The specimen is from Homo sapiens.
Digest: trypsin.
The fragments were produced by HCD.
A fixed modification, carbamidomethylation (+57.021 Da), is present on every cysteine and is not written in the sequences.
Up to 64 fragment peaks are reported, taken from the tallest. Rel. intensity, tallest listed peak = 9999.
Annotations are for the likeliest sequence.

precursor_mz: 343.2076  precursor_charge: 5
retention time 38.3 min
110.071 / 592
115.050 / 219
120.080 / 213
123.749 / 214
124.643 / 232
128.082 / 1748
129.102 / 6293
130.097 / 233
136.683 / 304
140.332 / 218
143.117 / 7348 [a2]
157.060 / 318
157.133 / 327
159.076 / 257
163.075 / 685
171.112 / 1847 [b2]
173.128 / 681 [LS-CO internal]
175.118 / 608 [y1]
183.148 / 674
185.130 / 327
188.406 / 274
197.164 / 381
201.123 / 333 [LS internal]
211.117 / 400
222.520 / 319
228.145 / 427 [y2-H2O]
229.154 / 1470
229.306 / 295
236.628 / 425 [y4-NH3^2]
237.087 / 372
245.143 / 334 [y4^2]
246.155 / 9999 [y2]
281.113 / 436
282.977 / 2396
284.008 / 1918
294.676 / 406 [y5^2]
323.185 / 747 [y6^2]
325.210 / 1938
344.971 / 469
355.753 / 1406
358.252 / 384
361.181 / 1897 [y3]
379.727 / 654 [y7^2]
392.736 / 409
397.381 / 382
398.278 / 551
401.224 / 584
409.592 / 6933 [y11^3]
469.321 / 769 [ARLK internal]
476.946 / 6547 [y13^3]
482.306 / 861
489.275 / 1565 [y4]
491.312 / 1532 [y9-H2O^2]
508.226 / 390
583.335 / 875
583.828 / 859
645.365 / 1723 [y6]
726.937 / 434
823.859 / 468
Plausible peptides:
  IGLSDARLKLGVKDAR	0.99
Calculated monoisotopic mass: 1711.0105 Da
Error: -5.1 ppm
Intensity explained: 59%
Bonds covered: 10 of 15
Source protein: Polymerase delta-interacting protein 3 (POLDIP3, Q9BY77)
Protein positions: 60-75
Protein's organism: Homo sapiens
Order not fixed by the main ion series: I1-G2, S4-D5, A6-K9